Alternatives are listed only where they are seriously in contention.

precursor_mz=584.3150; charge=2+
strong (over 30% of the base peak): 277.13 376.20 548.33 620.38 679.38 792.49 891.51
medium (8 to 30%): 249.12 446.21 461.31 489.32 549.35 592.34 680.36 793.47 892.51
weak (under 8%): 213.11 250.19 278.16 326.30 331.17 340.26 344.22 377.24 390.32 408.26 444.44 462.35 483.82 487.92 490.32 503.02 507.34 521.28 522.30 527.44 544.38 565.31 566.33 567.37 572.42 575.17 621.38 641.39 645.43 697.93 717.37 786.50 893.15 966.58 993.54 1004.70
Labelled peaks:
m/z 249.12: a2
m/z 277.13: b2
m/z 331.17: y5-H2O(2+)
m/z 376.20: b3
m/z 377.24: b3 13C
m/z 446.21: y7(2+)
m/z 461.31: a4
m/z 489.32: b4
m/z 490.32: b4 13C
m/z 548.33: y4
m/z 549.35: y4 13C
m/z 592.34: a5
m/z 620.38: b5
m/z 621.38: b5 13C
m/z 679.38: y5
m/z 680.36: y5 13C
m/z 792.49: y6
m/z 793.47: y6 13C
m/z 891.51: y7
m/z 892.51: y7 13C
m/z 993.54: b8
ID: YLVLMPFER (very strong)
Mods: none | Backbone bonds with an ion: 5 of 8 | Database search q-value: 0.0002

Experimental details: Recorded for this sample: run type: fraction series; organism: Methanosaeta and Candidatus Velamenicoccus archaeovorus (enrichment culture); material: cells; medium: methanogenic medium with limonene as carbon source; extract: 10 000 S pellet (10kS cells); fraction: gel slice 01. Proteolytic enzyme: trypsin. Spectra from LTQ Orbitrap Velos, fragmentation method CID. Fragment tolerance: 0.5 m/z.